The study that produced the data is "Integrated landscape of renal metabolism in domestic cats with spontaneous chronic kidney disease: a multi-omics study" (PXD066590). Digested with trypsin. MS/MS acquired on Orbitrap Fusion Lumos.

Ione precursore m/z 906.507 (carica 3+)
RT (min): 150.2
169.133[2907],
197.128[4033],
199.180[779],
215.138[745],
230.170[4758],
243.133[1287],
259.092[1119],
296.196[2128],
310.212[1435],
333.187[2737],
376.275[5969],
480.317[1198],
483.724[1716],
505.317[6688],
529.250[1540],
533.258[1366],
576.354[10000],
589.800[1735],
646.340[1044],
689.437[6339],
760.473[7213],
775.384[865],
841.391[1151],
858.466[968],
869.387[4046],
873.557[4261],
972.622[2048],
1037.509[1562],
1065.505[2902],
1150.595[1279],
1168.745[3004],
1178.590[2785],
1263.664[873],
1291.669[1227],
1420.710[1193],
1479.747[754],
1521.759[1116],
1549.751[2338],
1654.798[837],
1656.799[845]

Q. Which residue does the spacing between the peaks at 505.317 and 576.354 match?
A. Between the peaks lies a gap of 71.037, matching alanine (A), for which the residue mass is 71.037.

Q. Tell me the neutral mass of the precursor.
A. Computed: 2716.499 Da. Method: (m/z − 1.00728) × 3.

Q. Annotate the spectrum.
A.
- y1 +K(+229.16), 376.275
- y2 +E, 505.317
- y3 +A, 576.354
- y4 +L, 689.437
- y5 +A, 760.473
- y6 +L, 873.557
- y7 +V, 972.622
- y9 +PV, 1168.745
- b4, 529.250
- b7 +PNE, 869.387
- b8++ +P, 483.724
- b9 +V, 1065.505
- b9++, 533.258
- b10 +L, 1178.590
- b10++, 589.800
- b11 +L, 1291.669
- b11++, 646.340
- b12 +E, 1420.710
- b13 +E, 1549.751
- b13++, 775.384
- a7, 841.391
- a9, 1037.509
- a10, 1150.595
- a13, 1521.759
- int(PV-CO), 169.133
- int(PV), 197.128
- int(LE-CO), 215.138
- int(LE), 243.133
- int(EE), 259.092
- int(PVV), 296.196
- int(PVL), 310.212
- int(PVVLA), 480.317
- whole tag, 230.170

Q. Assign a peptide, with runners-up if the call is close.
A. AWRDPNEPVLLEEPVVLALAEK(+229.16), almost certain, 99%

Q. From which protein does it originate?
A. Aldo-keto reductase family 1 member A1 (AKR1A1, A0ABI8A098), residues 225 to 246.

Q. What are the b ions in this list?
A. b4, b7, b8, b9, b10, b11, b12 and b13.